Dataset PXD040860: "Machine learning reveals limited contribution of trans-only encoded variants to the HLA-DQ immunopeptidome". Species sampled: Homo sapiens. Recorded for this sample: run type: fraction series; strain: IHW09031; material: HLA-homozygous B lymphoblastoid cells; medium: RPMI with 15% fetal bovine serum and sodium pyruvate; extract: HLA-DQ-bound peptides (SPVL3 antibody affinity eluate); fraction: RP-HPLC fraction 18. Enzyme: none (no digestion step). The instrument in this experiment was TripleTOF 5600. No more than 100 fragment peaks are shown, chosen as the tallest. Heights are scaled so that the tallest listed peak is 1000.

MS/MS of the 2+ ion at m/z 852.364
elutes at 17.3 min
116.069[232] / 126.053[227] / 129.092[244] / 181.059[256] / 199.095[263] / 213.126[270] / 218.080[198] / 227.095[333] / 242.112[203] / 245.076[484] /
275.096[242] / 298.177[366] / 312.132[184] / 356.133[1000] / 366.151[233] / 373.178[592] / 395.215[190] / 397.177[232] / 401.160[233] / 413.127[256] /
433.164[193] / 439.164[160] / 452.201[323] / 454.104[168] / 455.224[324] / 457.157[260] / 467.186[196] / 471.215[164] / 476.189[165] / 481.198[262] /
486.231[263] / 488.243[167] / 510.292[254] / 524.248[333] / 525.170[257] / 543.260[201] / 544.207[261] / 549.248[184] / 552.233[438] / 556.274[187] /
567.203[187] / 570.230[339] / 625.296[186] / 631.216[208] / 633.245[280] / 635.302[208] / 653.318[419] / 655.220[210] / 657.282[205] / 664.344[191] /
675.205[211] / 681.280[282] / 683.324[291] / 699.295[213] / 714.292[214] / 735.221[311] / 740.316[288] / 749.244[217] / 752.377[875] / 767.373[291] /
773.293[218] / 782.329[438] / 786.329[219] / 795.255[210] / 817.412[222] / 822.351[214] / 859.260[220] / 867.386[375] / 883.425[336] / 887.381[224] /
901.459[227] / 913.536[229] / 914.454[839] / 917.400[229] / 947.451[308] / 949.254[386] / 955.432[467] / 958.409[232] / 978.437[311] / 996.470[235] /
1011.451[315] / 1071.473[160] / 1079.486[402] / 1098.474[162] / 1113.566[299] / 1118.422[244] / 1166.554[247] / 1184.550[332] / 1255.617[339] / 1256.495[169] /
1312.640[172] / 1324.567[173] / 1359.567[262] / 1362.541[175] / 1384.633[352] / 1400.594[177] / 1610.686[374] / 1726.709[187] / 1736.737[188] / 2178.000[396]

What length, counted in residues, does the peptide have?
Residues: 16.

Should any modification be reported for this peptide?
None to report.

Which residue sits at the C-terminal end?
Glycine (G)

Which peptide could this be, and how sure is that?
- SPLPEEVDETSAEDEG (99%)

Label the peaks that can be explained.
b7: 752.377
b6: 653.318
b10-H2O: 1079.486
b8: 867.386
b15-H2O: 1610.686
b3: 298.177
b13: 1384.633
b12: 1255.617
b11: 1184.550
b9-H2O: 978.437
b11-H2O: 1166.554
b9: 996.470
b6-H2O: 635.302
b4: 395.215

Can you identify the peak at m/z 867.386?
Ion: b8. m/z: 867.386. Corresponds to the first 8 residues (SPLPEEVD), charge 1+.

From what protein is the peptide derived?
Chloride intracellular channel protein 1 (CLIC1, O00299), residues 146 to 161.

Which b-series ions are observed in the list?
b3, b4, b6, b7, b8, b9, b11, b12 and b13.